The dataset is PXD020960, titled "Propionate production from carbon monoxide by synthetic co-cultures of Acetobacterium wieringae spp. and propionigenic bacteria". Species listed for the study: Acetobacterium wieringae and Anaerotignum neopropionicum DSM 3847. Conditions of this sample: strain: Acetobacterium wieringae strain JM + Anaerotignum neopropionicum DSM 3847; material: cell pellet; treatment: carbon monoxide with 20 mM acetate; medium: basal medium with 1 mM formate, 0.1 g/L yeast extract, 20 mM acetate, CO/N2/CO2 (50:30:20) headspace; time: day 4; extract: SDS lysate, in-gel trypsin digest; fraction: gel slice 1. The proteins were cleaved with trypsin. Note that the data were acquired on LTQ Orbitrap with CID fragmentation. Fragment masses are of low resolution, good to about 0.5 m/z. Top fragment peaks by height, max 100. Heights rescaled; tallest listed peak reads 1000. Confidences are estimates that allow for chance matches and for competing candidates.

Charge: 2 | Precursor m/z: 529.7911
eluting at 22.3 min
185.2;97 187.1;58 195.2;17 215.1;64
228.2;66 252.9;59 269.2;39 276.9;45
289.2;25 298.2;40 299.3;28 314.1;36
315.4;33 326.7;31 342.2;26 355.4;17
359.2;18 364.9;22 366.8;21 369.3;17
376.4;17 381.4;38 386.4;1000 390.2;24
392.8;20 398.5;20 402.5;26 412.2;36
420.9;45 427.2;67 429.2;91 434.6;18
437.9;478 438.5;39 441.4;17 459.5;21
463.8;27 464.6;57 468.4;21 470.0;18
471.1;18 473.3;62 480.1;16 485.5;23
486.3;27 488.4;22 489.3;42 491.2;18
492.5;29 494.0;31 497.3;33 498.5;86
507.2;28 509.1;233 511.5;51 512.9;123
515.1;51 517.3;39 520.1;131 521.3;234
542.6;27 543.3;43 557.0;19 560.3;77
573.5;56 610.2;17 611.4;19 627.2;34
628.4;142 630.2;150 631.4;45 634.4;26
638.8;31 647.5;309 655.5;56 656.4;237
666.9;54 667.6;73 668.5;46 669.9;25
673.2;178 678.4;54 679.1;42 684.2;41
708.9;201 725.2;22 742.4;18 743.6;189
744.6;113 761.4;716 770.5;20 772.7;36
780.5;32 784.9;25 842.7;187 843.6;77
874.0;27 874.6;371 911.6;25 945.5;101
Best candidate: IAINNFPNR (confident, 99%)
Elemental formula: C47H75N15O13
Theoretical neutral mass: 1057.5669 Da
Precursor error: +0.7 ppm
Matched intensity: 44%
Cleavages seen: 6 of 8
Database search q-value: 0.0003
Protein: Carbon monoxide dehydrogenase (cooS, A0A5D0WUD3)
Position in protein: 382-390
Protein's organism: Acetobacterium wieringae
Residues whose order the peaks leave open: N5-F6, N8-R9
Fragment annotation: 185.2 = b2; 289.2 = y2; 298.2 = b3; 386.4 = y3; 412.2 = b4; 437.9 = y7++; 647.5 = y5; 656.4 = b6-NH3; 673.2 = b6; 761.4 = y6; 874.6 = y7; 945.5 = y8